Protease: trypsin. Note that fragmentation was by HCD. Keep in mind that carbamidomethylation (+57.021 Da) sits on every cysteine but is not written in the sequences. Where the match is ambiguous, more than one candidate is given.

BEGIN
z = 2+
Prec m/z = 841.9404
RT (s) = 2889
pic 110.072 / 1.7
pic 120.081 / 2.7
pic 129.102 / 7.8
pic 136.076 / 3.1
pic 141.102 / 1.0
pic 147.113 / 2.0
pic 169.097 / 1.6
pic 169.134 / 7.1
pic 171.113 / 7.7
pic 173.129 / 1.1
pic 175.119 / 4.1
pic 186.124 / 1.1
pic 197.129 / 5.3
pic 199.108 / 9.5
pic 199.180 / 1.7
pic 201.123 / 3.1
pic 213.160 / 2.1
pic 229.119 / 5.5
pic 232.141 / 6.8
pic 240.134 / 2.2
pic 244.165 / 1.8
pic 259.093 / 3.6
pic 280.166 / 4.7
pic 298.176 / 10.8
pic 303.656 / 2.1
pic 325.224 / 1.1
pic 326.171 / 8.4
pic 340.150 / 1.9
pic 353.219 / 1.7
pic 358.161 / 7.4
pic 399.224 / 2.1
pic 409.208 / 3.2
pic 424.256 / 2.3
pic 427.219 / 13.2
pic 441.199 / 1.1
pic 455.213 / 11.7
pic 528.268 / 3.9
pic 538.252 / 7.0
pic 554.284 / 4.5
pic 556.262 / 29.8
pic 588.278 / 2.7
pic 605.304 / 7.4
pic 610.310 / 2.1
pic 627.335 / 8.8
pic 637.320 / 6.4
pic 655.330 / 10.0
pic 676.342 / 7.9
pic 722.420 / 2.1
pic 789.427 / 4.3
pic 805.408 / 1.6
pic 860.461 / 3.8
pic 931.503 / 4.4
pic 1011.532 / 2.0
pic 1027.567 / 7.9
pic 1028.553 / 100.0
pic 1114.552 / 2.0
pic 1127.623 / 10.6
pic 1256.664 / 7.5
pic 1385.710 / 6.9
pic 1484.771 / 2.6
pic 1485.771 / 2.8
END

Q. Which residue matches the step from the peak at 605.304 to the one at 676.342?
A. A residue mass of 71.037, that of alanine (A), matches the observed gap of 71.038.

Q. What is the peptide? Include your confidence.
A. TPVEEVPAAIAPFQ[Deamidated]GR, 95%

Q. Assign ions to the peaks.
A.
m/z 1028.553: y10
m/z 556.262: b5
m/z 427.219: b4
m/z 455.213: int(PVEE)
m/z 298.176: b3
m/z 1127.623: y11
m/z 655.330: b6
m/z 199.108: b2
m/z 627.335: a6
m/z 326.171: int(PVE)
m/z 676.342: y6
m/z 171.113: a2
m/z 1256.664: y12
m/z 605.304: y5
m/z 358.161: int(VEE)
m/z 169.134: int(PV-CO)
m/z 538.252: b5-H2O
m/z 1385.710: y13
m/z 232.141: y2
m/z 637.320: b6-H2O
m/z 229.119: int(VE)
m/z 197.129: int(PV)
m/z 280.166: b3-H2O
m/z 554.284: int(PVEEV)
m/z 931.503: y9
m/z 789.427: y7
m/z 175.119: y1
m/z 528.268: a5
m/z 860.461: y8
m/z 259.093: int(EE)
m/z 409.208: b4-H2O
m/z 201.123: int(VE-CO)
m/z 1485.771: y14 isotope
m/z 588.278: y5-NH3
m/z 120.081: imm F
m/z 1484.771: y14
m/z 424.256: int(PAAIA)
m/z 240.134: int(PAA)
m/z 399.224: a4
m/z 1011.532: y10-NH3
m/z 340.150: int(VEE-H2O)
m/z 353.219: int(PAAI)
m/z 169.097: int(PA)
m/z 805.408: b8-H2O
m/z 141.102: int(PA-CO)

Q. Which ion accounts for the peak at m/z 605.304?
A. The signal at m/z 605.304 corresponds to y5, namely the last 5 residues (PFQGR), charge 1+.